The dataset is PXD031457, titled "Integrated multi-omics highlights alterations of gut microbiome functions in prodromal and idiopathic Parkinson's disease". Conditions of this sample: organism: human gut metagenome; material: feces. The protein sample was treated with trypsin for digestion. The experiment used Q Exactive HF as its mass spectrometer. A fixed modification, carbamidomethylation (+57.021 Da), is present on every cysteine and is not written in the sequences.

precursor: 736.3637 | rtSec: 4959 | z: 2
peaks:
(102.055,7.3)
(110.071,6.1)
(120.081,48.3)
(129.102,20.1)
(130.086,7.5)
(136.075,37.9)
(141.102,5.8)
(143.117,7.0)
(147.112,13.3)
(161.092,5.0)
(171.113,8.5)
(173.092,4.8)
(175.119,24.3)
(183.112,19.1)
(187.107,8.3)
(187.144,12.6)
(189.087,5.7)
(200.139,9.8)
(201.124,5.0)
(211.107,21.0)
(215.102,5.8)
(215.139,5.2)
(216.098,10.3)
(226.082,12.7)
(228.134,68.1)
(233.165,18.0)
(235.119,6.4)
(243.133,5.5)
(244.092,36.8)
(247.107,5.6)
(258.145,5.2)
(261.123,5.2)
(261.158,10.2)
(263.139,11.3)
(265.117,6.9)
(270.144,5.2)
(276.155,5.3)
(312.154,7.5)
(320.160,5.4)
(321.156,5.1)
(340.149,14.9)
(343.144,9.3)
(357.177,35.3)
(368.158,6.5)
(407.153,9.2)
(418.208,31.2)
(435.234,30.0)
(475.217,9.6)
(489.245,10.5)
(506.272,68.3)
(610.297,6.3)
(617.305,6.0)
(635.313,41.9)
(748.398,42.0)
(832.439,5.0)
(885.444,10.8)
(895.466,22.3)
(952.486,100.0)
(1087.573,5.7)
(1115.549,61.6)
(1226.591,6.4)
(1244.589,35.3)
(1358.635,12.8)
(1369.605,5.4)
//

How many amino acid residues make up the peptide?
12 residues long.

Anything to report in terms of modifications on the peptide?
Yes. To report: deamidation on Q3.

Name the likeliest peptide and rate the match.
INQ(deam)YGFIEAPYR [confident, 99%]

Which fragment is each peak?
175.119 is y1 | 435.234 is y3 | 506.272 is y4 | 635.313 is y5 | 748.398 is y6 | 895.466 is y7 | 952.486 is y8 | 1115.549 is y9 | 1244.589 is y10 | 1358.635 is y11 | 228.134 is b2 | 357.177 is b3 | 321.156 is y2-NH3 | 418.208 is y3-NH3 | 489.245 is y4-NH3 | 617.305 is y5-H2O | 1226.591 is y10-H2O | 211.107 is b2-NH3 | 340.149 is b3-NH3 | 200.139 is a2 | 215.139 is internal IE-CO | 216.098 is internal NQ(deam)-CO | 233.165 is internal FI-CO | 243.133 is internal IE | 244.092 is internal NQ(deam) | 261.123 is internal PY | 261.158 is internal FI | 368.158 is internal YGF | 407.153 is internal NQ(deam)Y | 102.055 is imm E | 120.081 is imm F | 136.075 is imm Y

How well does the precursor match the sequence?
Calculation gives m/z 736.3644, hence an error of -1.0 ppm.

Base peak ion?
You are looking at y8 at m/z 952.486, which corresponds to the last 8 residues (GFIEAPYR), charge 1+.